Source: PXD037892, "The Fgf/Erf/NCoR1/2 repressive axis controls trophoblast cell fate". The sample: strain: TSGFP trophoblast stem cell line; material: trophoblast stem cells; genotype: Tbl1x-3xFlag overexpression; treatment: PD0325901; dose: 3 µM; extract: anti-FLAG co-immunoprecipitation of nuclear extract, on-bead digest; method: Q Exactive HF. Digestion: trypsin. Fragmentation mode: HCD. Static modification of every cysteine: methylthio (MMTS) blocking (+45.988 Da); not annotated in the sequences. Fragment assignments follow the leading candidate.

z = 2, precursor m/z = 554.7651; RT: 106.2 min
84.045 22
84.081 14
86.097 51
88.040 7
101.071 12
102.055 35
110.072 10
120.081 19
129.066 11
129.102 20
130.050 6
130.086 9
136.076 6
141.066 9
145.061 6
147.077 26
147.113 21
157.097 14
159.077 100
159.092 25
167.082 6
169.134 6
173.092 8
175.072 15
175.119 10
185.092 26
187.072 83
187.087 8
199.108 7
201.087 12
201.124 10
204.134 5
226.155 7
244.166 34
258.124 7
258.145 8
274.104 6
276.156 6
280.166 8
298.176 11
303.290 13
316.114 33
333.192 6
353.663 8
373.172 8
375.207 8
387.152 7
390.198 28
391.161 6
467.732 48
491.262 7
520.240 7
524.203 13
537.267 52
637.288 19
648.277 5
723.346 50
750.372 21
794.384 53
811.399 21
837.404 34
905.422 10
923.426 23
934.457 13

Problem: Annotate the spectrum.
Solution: 147.113 y1 +K, 244.166 y2 +P, 375.207 y3 +M, 524.203 y4 +C, 637.288 y5 +I, 750.372 y6 +I, 837.404 y7 +S, 934.457 y8 +P, 467.732 y8^2, 175.072 b2 +SS, 129.102 y1-H2O, 130.086 y1-NH3, 226.155 y2-H2O, 147.077 a2, 280.166 PSI-H2O internal, 298.176 PSI internal, 84.081 imm(K-NH3), 86.097 imm(L/I)

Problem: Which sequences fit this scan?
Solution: SSPSIICMPK 0.99